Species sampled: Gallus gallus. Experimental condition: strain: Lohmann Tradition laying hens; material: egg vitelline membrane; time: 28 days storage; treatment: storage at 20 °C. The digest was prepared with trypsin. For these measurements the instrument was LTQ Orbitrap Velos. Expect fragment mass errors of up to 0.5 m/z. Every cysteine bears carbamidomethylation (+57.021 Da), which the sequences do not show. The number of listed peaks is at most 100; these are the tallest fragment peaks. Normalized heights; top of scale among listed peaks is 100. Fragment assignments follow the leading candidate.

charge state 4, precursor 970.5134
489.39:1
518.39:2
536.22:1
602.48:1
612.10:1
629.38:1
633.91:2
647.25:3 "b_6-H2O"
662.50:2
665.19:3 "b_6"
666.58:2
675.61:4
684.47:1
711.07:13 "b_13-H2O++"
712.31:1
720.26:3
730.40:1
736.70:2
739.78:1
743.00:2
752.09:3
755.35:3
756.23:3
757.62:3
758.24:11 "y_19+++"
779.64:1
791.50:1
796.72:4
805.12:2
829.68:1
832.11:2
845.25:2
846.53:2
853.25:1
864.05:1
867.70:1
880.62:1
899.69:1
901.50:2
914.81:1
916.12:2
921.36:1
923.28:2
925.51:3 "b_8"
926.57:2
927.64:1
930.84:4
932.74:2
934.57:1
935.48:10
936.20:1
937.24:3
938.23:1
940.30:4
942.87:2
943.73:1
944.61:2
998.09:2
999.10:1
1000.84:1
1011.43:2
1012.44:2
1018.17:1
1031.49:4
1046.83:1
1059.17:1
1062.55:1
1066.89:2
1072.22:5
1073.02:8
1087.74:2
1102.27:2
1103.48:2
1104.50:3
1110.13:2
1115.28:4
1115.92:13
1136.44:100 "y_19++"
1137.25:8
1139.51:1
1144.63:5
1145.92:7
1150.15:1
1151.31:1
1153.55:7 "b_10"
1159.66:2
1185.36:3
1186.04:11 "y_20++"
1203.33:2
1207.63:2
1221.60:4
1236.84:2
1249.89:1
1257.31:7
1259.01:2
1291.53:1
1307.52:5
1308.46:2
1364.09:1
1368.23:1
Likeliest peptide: TASYLEPYDLLTAAVPITDTLYVM(+15.99)LKIEGQHQLR, probability 0.90
Mods: oxidation on M24
Monoisotopic mass: 3878.0176 Da
Bonds covered: 5 of 33
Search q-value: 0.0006